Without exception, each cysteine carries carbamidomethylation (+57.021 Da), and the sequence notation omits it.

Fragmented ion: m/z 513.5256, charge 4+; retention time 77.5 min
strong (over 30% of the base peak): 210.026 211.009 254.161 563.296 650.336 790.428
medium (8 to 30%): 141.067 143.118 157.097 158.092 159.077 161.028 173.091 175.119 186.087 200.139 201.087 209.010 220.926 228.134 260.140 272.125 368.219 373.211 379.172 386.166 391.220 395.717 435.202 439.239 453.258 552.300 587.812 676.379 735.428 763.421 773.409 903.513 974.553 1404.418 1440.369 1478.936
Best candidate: RPHTTGLNAEAINLKMER
Estimated confidence: 99%
Mods: none
Share of listed intensity explained: 77%
Backbone bonds with an ion: 13 of 17
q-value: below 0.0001
From protein: Dihydrolipoyl dehydrogenase (LtaPh_3235200, A0A640KRD1)
Position in protein: 284-301
Neutral mass: 2050.073 Da
Fragment matches: y1 175.119 | y3 435.202 | y4 563.296 | y5 676.379 | y6 790.428 | y6^2 395.717 | y7 903.513 | y8 974.553 | y9^2 552.300 | y10^2 587.812 | b2 254.161 | b3 391.220 | b6 650.336 | b7 763.421 | b8^2 439.239 | y1-NH3 158.092 | y6-NH3 773.409 | b3-H2O 373.211 | a7 735.428 | internal TG-H2O 141.067 | internal TG 159.077 | internal AE-CO 173.091 | internal NA 186.087 | internal LN-CO 200.139 | internal AE 201.087 | internal LN 228.134 | internal AEA 272.125 | internal NAEA 386.166

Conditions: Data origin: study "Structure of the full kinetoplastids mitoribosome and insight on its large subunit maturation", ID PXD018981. Organisms in this study: Leishmania tarentolae and Trypanosoma cruzi cruzi. The enzyme used for digestion was trypsin. Instrument = Q Exactive; fragmentation = HCD.